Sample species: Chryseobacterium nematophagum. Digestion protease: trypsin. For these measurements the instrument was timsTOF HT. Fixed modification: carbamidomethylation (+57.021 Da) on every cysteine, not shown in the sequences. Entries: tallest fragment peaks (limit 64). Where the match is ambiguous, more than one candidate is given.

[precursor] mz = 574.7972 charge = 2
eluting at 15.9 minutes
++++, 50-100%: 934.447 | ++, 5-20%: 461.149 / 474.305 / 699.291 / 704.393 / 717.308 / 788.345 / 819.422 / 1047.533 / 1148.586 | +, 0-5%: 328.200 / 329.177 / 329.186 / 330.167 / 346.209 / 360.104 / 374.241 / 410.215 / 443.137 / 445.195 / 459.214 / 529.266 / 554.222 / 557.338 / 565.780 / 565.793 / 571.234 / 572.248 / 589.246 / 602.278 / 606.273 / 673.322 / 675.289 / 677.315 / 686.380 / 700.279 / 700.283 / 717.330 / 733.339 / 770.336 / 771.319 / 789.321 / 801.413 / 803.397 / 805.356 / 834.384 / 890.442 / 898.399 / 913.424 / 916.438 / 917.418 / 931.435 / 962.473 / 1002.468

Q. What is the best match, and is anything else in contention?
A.
  TIDDETKQAK (prob. 99%)

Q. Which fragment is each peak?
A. y(3) at 346.209, y(4) at 474.305, y(6) at 704.393, y(7) at 819.422, y(7) 2+ at 410.215, y(8) at 934.447, y(9) at 1047.533, b(3) at 330.167, b(4) at 445.195, b(6) at 675.289, b(8) at 931.435, b(9) at 1002.468, y(3)-H2O at 328.200, y(3)-NH3 at 329.186, y(5)-H2O at 557.338, y(6)-H2O at 686.380, y(7)-H2O at 801.413, y(8)-H2O at 916.438, y(8)-NH3 at 917.418, y(8)-NH3 2+ at 459.214, b(8)-H2O at 913.424, precursor-H2O 2+ at 565.793, precursor at 1148.586, internal DDE at 360.104, internal DDET at 461.149

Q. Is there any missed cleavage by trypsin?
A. 1 missed: after K7.

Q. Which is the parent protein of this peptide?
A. DUF2147 domain-containing protein (D1631_06540, A0A3M7L9J9), residues 27 to 36.

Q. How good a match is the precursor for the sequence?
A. Taking 574.7933 as the calculated m/z, the error equals +6.8 ppm.